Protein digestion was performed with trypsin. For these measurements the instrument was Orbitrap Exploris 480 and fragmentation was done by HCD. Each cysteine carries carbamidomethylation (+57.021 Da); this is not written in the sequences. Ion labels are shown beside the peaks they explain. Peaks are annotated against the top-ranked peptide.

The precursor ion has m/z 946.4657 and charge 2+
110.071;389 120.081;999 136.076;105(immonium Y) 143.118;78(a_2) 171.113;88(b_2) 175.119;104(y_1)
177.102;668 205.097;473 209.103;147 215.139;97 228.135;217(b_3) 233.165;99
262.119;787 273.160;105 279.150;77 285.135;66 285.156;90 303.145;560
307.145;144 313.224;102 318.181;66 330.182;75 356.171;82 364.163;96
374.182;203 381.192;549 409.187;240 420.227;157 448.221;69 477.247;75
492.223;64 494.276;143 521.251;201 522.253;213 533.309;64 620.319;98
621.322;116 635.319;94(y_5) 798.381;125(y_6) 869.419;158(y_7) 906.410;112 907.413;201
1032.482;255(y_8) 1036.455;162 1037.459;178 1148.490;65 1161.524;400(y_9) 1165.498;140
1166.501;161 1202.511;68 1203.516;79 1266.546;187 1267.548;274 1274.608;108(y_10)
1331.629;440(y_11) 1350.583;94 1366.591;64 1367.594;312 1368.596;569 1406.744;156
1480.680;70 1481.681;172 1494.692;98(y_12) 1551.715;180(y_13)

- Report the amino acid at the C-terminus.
  Arginine, i.e. R.

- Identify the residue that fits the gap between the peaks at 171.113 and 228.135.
  Observed difference: 57.022. Matching residue: glycine (G). Residue mass: 57.021.

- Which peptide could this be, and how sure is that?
  IGGLGYGIEYAYSIMER 99%

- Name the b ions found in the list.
  b2 and b3.

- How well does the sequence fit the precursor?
  The calculated value is m/z 946.4666, and the resulting error is -0.9 ppm.

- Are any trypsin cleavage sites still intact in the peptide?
  Zero missed sites.

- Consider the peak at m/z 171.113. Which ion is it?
  Ion: b_2. m/z: 171.113. Corresponds to the first 2 residues (IG), charge 1+.